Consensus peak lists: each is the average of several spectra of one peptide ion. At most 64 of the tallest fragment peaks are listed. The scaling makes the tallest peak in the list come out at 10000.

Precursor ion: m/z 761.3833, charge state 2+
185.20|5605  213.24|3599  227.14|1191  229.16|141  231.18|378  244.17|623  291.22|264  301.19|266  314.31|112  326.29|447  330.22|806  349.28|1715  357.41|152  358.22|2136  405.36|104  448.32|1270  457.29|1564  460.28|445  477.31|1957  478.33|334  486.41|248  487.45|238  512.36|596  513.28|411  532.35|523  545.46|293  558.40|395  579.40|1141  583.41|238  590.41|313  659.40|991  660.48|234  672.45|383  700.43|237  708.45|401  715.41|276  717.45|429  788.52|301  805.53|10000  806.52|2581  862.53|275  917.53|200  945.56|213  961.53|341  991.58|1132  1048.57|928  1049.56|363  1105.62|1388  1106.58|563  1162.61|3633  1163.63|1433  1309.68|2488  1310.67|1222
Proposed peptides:
- VLFGGGWPEMVMAK (0.99)
PTMs: none; Intensity explained: 73%; Bond coverage: 10 of 13
Fragment assignments: [(185.20, "a2"), (213.24, "b2"), (349.28, "y3"), (448.32, "y4"), (457.29, "b5-NH3"), (579.40, "y5"), (700.43, "b7-NH3"), (708.45, "y6"), (717.45, "b7"), (788.52, "y7-NH3"), (805.53, "y7"), (806.52, "y7 isotope"), (991.58, "y8"), (1048.57, "y9"), (1049.56, "y9 isotope"), (1105.62, "y10"), (1106.58, "y10 isotope"), (1162.61, "y11"), (1163.63, "y11 isotope"), (1309.68, "y12"), (1310.67, "y12 isotope")]

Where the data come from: The specimen is from Zea mays. Fragmentation was carried out by HCD. The fragment scans are low resolution (about ±0.5 m/z).